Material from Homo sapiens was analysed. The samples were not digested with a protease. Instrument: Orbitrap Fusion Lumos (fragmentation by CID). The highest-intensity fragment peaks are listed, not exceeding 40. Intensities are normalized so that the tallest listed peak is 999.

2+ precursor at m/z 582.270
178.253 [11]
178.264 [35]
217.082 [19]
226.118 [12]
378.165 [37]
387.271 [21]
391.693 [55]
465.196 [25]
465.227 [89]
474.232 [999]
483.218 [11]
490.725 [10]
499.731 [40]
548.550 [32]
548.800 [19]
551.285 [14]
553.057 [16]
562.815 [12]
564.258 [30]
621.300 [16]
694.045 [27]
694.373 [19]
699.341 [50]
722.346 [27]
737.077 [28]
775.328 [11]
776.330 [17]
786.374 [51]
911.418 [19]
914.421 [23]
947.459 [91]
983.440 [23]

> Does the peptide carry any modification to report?
No modification to report.

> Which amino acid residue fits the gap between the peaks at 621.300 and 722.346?
A residue mass of 101.048, that of threonine (T), matches the observed gap of 101.046.

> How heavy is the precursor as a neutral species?
The neutral mass is 1162.525 Da, from (m/z − 1.00728) × 2.

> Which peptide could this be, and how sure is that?
SEPQTRSPDF
Confidence: 99%

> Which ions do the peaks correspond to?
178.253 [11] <unassigned>
178.264 [35] <unassigned>
217.082 [19] <b2>
226.118 [12] <int. PQ>
378.165 [37] <y3>
387.271 [21] <unassigned>
391.693 [55] <unassigned>
465.196 [25] <y4>
465.227 [89] <y8-H2O++>
474.232 [999] <y8++>
483.218 [11] <unassigned>
490.725 [10] <b9-H2O++>
499.731 [40] <b9++>
548.550 [32] <unassigned>
548.800 [19] <unassigned>
551.285 [14] <unassigned>
553.057 [16] <unassigned>
562.815 [12] <unassigned>
564.258 [30] <unassigned>
621.300 [16] <y5>
694.045 [27] <unassigned>
694.373 [19] <unassigned>
699.341 [50] <b6>
722.346 [27] <y6>
737.077 [28] <unassigned>
775.328 [11] <unassigned>
776.330 [17] <unassigned>
786.374 [51] <b7>
911.418 [19] <unassigned>
914.421 [23] <unassigned>
947.459 [91] <y8>
983.440 [23] <unassigned>

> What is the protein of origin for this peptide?
Sodium/potassium-transporting ATPase subunit alpha-1 (ATP1A1, P05023), residues 222 to 231.